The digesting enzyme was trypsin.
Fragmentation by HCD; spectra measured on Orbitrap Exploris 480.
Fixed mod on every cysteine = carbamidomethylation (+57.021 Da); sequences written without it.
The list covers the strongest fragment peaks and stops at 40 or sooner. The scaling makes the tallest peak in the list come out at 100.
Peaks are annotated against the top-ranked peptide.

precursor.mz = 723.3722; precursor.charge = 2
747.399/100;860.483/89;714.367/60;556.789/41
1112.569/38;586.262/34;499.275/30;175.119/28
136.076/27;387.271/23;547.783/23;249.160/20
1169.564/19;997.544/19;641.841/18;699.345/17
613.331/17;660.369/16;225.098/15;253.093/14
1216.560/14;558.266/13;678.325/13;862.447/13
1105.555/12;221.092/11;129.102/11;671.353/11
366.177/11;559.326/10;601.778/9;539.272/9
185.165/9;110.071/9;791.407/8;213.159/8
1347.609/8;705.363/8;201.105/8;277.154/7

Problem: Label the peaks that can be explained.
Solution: 175.12: y1 | 387.27: y3 | 559.33: y5 | 660.37: y6 | 747.40: y7 | 860.48: y8 | 997.54: y9 | 499.28: y9^2 | 1112.57: y10 | 556.79: y10^2 | 613.33: y11^2 | 641.84: y12^2 | 221.09: b2 | 586.26: b5 | 699.35: b6 | 547.78: y10-H2O^2 | 558.27: a5 | 671.35: a6 | 714.37: prec-H2O^2 | 185.17: internal VL-CO | 213.16: internal VL | 225.10: internal N(deam)H-CO | 253.09: internal N(deam)H | 366.18: internal IN(deam)H | 110.07: imm. H | 136.08: imm. Y

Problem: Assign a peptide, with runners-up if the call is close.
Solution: YGIN(deam)HISTGDVLR
Confidence in the match: very strong

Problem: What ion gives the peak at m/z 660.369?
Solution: That's y6 at m/z 660.369, in other words the last 6 residues (TGDVLR), charge 1+.

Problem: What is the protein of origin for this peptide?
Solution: Adenylate kinase (adk, Q89ZJ0, Bacteroides thetaiotaomicron), residues 25 to 37 (not unique: other genes encoding it, 2).